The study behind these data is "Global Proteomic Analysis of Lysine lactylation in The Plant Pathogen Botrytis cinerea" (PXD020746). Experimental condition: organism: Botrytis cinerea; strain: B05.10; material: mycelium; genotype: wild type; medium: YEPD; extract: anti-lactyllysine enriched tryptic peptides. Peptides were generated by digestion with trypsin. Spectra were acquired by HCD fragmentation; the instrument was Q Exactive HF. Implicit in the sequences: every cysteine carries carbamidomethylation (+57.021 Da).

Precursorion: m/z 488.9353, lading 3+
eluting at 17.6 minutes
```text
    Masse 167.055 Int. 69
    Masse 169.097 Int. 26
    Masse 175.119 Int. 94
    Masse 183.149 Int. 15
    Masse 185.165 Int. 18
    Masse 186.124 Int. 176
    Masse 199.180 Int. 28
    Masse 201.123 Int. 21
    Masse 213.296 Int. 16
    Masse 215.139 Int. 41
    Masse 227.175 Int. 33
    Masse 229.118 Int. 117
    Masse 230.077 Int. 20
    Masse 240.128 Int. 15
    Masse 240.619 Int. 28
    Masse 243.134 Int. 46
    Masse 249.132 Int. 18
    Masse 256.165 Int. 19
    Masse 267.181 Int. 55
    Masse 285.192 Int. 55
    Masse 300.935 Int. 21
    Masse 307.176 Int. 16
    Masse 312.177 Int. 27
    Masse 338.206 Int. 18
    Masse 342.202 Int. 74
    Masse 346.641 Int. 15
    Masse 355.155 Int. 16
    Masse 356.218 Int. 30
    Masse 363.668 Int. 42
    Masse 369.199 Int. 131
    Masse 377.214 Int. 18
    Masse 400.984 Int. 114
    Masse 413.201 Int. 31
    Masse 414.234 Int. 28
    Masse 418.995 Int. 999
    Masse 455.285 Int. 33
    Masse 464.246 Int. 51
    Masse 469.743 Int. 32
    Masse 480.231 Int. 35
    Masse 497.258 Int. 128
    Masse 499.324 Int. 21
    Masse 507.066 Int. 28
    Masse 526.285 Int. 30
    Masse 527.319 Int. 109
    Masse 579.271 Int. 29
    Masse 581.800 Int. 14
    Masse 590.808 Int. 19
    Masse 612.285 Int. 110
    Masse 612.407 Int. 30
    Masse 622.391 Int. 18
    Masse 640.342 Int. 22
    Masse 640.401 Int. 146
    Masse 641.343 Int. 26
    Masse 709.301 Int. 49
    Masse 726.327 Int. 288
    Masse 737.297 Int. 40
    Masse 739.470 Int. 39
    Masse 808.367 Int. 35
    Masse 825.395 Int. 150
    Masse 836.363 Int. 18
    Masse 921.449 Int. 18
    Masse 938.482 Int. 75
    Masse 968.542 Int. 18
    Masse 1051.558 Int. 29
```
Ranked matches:
- GKVEILVNDQGHR | 99%
Calculated monoisotopic mass: 1463.7845 Da
Error: -0.3 ppm
Bonds covered: 11 of 12
Order not fixed by the main ion series: G1-K2
Peaks accounted for: 169.097 [b2-NH3]; 175.119 [y1]; 186.124 [b2]; 199.180 [internal-IL-CO]; 201.123 [internal-VE-CO]; 215.139 [internal-EI-CO]; 227.175 [internal-IL]; 229.118 [internal-VE]; 230.077 [internal-ND]; 240.619 [y4-NH3++]; 243.134 [internal-EI]; 249.132 [y4++]; 267.181 [b3-H2O]; 285.192 [b3]; 312.177 [y2]; 338.206 [internal-EIL-H2O]; 342.202 [internal-VEI]; 355.155 [y6-NH3++]; 356.218 [internal-EIL]; 363.668 [y6++]; 369.199 [y3]; 413.201 [y7++]; 414.234 [b4]; 455.285 [internal-VEIL]; 469.743 [y8++]; 480.231 [y4-NH3]; 497.258 [y4]; 499.324 [a5]; 526.285 [y9++]; 527.319 [b5]; 581.800 [y10-H2O++]; 590.808 [y10++]; 612.285 [y5]; 612.407 [a6]; 622.391 [b6-H2O]; 640.342 [y11++]; 640.401 [b6]; 709.301 [y6-NH3]; 726.327 [y6]; 739.470 [b7]; 808.367 [y7-NH3]; 825.395 [y7]; 921.449 [y8-NH3]; 938.482 [y8]; 968.542 [b9]; 1051.558 [y9]